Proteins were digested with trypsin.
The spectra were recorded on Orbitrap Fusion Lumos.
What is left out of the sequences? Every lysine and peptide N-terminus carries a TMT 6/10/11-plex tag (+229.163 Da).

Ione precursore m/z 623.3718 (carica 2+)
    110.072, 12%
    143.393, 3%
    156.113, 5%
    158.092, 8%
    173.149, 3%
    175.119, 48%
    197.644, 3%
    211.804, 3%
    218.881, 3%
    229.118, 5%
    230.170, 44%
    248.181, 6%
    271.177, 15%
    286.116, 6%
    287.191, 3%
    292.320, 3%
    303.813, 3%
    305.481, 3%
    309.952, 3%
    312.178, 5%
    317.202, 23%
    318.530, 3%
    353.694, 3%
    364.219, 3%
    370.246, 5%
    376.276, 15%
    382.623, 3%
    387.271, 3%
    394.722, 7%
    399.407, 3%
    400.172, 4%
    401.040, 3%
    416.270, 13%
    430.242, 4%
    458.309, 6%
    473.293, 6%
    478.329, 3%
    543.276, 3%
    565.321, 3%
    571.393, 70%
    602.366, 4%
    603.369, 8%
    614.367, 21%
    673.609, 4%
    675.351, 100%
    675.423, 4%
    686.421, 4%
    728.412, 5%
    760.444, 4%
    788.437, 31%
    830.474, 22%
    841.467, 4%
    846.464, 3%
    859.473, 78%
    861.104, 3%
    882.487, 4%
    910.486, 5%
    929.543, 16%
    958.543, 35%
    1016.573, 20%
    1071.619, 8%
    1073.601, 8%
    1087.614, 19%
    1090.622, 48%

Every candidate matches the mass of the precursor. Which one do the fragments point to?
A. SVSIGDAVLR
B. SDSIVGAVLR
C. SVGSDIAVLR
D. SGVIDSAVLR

Choose C, SVGSDIAVLR.

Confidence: 0.99
Assigned peaks:
- y1-17, 158.092
- y1, 175.119
- internal DI, 229.118
- cleaved tag, 230.170
- y2-17, 271.177
- b1, 317.202
- y3-17, 370.246
- y3, 387.271
- b2, 416.270
- y4, 458.309
- b3, 473.293
- y5, 571.393
- parent-18^2+, 614.367
- b5, 675.351
- y6, 686.421
- a6, 760.444
- b6, 788.437
- y8, 830.474
- b7-18, 841.467
- b7, 859.473
- y9, 929.543
- b8, 958.543
- b9, 1071.619